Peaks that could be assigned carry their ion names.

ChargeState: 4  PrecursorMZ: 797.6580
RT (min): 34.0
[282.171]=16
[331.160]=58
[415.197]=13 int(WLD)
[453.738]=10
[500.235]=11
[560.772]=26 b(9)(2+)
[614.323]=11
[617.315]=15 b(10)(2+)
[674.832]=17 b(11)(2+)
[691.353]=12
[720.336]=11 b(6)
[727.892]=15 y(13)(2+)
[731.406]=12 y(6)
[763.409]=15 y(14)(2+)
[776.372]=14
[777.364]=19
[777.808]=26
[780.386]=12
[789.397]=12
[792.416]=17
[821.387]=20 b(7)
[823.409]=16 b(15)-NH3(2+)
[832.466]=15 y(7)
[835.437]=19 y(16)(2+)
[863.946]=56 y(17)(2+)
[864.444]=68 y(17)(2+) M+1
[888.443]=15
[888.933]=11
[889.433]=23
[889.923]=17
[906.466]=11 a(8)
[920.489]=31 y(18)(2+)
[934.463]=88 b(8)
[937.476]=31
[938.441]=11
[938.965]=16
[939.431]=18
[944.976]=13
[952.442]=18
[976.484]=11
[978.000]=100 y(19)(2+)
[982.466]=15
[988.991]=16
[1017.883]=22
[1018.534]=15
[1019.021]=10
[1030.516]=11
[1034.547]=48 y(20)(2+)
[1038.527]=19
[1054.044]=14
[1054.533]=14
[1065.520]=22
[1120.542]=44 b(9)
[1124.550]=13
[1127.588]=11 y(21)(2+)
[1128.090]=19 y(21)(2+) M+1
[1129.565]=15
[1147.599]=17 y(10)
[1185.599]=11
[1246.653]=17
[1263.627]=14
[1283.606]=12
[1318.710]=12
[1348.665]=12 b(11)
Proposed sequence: YLRDGDTLWLDLGSGAHAVTDVTFRPPSK
Confidence in the match: fairly high
Modifications: none
Elemental formula: C143H219N39O44
Monoisotopic mass: 3186.6098 Da
Precursor mass error: -2.2 ppm
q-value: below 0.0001
Neutral mass: 3186.603 Da
Order taken from the database: Y1-D6, S14-G15, H17-V19, T20-V22, F24-K29

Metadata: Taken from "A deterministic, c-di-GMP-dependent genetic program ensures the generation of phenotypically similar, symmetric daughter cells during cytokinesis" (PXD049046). Sampled organism(s): Myxococcus xanthus. The digest was prepared with trypsin. Mass spectrometer Orbitrap Exploris 480, fragmentation HCD.